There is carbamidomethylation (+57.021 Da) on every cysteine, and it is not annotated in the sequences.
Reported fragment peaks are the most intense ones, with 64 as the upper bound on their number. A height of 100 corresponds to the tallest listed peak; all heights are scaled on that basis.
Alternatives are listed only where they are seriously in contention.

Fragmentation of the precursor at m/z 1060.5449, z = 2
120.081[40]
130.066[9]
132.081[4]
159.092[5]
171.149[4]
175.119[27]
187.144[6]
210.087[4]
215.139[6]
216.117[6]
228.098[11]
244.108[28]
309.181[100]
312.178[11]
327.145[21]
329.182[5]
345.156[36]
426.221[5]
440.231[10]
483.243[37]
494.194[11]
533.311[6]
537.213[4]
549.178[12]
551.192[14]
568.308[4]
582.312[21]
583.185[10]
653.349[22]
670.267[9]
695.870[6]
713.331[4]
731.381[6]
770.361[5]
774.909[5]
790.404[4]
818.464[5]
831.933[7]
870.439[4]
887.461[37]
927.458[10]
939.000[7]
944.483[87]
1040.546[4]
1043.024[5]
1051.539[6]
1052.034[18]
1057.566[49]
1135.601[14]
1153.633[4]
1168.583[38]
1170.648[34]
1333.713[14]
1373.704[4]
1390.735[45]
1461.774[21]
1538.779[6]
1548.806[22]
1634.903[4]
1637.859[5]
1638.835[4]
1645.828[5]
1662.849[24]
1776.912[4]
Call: GWTLNSAGYLLGPHAVGNHR
Probability: 0.99
Modified residues: none | Molecular formula: C95H142N30O26 | Calculated monoisotopic mass: 2119.0712 Da | Bonds covered: 18 of 19 | From protein: Galanin peptides (GAL, P22466) | Observed mass: 2119.075 Da | Order taken from the database: G1-W2
Labelled peaks:
- y1 +R, 175.119
- y2 +H, 312.178
- y3 +N, 426.221
- y4 +G, 483.243
- y5 +V, 582.312
- y6 +A, 653.349
- y7 +H, 790.404
- y8 +P, 887.461
- y9 +G, 944.483
- y10 +L, 1057.566
- y11 +L, 1170.648
- y12 +Y, 1333.713
- y13 +G, 1390.735
- y13^2, 695.870
- y14 +A, 1461.774
- y15 +S, 1548.806
- y15^2, 774.909
- y16 +N, 1662.849
- y16^2, 831.933
- y18^2 +TL, 939.000
- b2 +GW, 244.108
- b3 +T, 345.156
- b15, 1538.779
- b16 +V, 1637.859
- y8-17, 870.439
- y9-17, 927.458
- y10-17, 1040.546
- y11-17, 1153.633
- y13-17, 1373.704
- y16-17, 1645.828
- b3-18, 327.145
- b4-18, 440.231
- b7-17, 713.331
- precursor-18^2, 1051.539
- precursor-17^2, 1052.034
- internal TL-28, 187.144
- internal TL, 215.139
- internal TLN, 329.182
- immonium W, 159.092

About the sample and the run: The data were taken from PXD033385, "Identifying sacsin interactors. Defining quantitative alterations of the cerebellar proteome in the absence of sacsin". The study covers Homo sapiens and Mus musculus. Sample conditions: strain: SH-SY5Y; material: SH-SY5Y cells differentiated into neurons; genotype: SACS knockout; treatment: anti-sacsin immunoprecipitation; extract: sacsin immunoprecipitation eluate; method: Q Exactive HF. Enzyme: trypsin. Peptides were fragmented with HCD.